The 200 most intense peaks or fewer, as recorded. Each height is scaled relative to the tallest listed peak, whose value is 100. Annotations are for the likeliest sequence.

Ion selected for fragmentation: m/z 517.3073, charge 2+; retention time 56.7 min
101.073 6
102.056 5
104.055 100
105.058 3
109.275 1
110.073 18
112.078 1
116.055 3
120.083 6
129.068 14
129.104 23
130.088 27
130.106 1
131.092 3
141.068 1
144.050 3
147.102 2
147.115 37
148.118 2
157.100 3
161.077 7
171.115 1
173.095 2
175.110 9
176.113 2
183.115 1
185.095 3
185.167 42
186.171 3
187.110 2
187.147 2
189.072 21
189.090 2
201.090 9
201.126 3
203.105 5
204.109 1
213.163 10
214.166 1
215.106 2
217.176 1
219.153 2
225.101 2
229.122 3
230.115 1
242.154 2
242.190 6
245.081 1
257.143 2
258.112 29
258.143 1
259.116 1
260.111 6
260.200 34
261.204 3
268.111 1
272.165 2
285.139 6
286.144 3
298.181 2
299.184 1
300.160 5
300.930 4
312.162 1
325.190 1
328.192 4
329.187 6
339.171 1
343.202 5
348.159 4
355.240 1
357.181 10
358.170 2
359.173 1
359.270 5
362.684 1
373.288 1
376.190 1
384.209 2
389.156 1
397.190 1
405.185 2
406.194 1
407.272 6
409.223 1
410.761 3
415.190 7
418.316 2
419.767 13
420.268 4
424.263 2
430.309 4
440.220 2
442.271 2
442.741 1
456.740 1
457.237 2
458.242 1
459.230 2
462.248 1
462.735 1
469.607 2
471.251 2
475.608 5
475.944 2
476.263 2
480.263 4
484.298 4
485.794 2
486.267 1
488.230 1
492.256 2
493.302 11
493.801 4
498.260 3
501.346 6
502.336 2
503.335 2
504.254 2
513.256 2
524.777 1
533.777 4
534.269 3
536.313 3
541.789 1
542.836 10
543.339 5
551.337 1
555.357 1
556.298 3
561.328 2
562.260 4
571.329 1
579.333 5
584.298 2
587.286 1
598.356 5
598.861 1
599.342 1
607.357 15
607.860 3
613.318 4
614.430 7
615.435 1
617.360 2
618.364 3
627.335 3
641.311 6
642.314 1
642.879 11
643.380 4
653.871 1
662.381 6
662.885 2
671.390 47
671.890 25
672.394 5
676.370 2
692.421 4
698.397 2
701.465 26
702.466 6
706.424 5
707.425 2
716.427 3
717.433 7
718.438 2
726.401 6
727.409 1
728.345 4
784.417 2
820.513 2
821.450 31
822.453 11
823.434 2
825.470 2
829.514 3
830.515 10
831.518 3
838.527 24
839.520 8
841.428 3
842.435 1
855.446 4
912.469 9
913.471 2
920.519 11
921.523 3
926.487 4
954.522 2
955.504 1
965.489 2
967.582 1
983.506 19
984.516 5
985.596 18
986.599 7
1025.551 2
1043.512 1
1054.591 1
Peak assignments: 102.06 (immonium E) | 120.08 (immonium F) | 129.10 (y1-H2O) | 130.09 (y1-NH3) | 130.11 (y1-H2O+i) | 131.09 (y1-NH3+i) | 147.12 (y1) | 148.12 (y1+i) | 185.17 (a2) | 186.17 (a2+i) | 213.16 (b2) | 214.17 (b2+i) | 242.19 (y2-H2O) | 260.20 (y2) | 261.20 (y2+i) | 286.14 (internal-DVA) | 300.16 (internal-VAE) | 328.19 (b3) | 348.16 (internal-AEF) | 407.27 (y3) | 415.19 (internal-DVAE) | 536.31 (y4) | 607.36 (y5) | 706.42 (y6) | 707.43 (y6+i) | 821.45 (y7) | 822.45 (y7+i) | 920.52 (y8) | 921.52 (y8+i)
Peptide call: IVDVAEFLK [good]; alternatively IVDVAEFIK [speculative]
These differ only by I and L, which have the same mass.
Mods: none | Molecular formula: C49H80N10O14 | Matched intensity: 27% | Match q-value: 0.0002 | Measured neutral mass: 1032.600 Da | Residues the ladder does not order: none
Probable co-eluting peptide: TTLVDELLK, 2+, precursor 516.31. Ions: 203.11 (b2) | 373.29 (y3) | 617.36 (y5) | 716.43 (y6) | 829.51 (y7)

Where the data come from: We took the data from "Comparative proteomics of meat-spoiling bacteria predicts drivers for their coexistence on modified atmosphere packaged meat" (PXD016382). Sample conditions: material: bacterial cells; medium: meat simulation medium; time: exponential growth phase. The peptides result from digestion with trypsin. Spectra were acquired by HCD fragmentation; the instrument was Q Exactive HF-X.